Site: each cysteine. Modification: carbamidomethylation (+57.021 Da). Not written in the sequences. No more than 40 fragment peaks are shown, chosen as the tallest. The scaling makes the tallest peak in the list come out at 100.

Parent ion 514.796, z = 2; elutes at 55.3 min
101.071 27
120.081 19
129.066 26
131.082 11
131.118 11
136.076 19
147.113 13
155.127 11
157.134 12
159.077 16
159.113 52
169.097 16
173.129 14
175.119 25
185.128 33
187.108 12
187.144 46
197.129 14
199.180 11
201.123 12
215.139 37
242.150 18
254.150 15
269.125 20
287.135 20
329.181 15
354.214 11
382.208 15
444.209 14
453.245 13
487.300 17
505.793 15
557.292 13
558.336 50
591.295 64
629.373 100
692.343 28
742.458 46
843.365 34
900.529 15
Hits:
  GAGTLAAQALR	99%
Modifications: none | Calculated mass: 1027.5774 Da | Backbone bonds with an ion: 6 of 10 | Protein: Cytochrome c oxidase subunit 5B, mitochondrial (COX5B, P10606) | Position in protein: 8-18 | Protein's organism: Homo sapiens | Residues the ladder does not order: G1-A2, G3-T4, Q8-L10
Annotated peaks: y1 +R (175.119) | y4 +QAL (487.300) | y5 +A (558.336) | y6 +A (629.373) | y7 +L (742.458) | y9 +GT (900.529) | b2 +GA (129.066) | b4 +GT (287.135) | b4-H2O (269.125) | b5-H2O (382.208) | b6-H2O (453.245) | a2 (101.071) | p-H2O^2 (505.793) | int GT-CO (131.082) | int LA-CO (157.134) | int GT (159.077) | int LA (185.128) | int TL-CO (187.144) | int TL-H2O (197.129) | int TL (215.139)

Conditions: The sample was sourced from Homo sapiens. Conditions of this sample: material: cells; strain: 143B.TK- and its rho0 derivative (mixed); method: SILAC labelling, Q Exactive; silac mix: rho0 cells versus parental 143B.TK- cells. The protease used was trypsin. Fragmentation was carried out by HCD.